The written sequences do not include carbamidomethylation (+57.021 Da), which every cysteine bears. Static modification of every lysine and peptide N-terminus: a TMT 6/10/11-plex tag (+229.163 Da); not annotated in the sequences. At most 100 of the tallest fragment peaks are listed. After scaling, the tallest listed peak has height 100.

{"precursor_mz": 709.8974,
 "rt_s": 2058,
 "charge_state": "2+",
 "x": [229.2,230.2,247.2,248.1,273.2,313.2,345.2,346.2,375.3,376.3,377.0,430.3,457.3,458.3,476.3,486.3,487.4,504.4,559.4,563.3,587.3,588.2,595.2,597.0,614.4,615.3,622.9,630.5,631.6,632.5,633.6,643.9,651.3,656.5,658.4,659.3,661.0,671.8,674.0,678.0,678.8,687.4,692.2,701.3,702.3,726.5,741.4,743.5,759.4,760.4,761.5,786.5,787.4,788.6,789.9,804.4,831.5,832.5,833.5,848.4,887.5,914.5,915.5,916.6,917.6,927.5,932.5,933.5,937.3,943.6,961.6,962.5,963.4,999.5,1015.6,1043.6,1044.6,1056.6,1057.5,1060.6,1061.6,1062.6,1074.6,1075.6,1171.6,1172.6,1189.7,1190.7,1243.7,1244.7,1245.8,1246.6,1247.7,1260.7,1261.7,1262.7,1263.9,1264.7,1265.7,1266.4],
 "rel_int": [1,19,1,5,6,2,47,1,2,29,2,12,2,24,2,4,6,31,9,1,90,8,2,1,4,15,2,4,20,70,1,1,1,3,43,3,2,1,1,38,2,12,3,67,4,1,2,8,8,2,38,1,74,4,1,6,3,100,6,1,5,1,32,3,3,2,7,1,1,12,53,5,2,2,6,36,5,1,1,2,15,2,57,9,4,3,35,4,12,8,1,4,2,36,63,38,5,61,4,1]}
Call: DLEAEQQK
Match confidence: 99%
Alternative assignments: none
Modified residues: only the fixed ones
Elemental formula: C55[13C]8H105N13[15N]2O21
Mass error: -1.1 ppm
Share of listed intensity explained: 66%
Organism: Homo sapiens
Precursor neutral mass: 1417.780 Da
Fragment annotation: 376.3 y1, 504.4 y2, 632.5 y3, 761.5 y4, 832.5 y5, 961.6 y6, 1074.6 y7, 345.2 b1, 458.3 b2, 587.3 b3, 658.4 b4, 787.4 b5, 915.5 b6, 1043.6 b7, 486.3 y2-H2O, 487.4 y2-NH3, 614.4 y3-H2O, 615.3 y3-NH3, 743.5 y4-H2O, 943.6 y6-H2O, 430.3 a2, 559.4 a3, 630.5 a4, 759.4 a5, 887.5 a6, 1015.6 a7, 701.3 precursor-H2O 2+, 588.2 b3 13C, 633.6 y3 13C, 659.3 b4 13C, 788.6 b5 13C, 833.5 y5 13C, 916.6 b6 13C, 962.5 y6 13C, 1044.6 b7 13C, 1075.6 y7 13C

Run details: Biological source: Homo sapiens. The proteins had been digested by trypsin. Spectra from Orbitrap Fusion Lumos, fragmentation method CID. Fragments were measured at unit resolution, so match them within 0.5 m/z.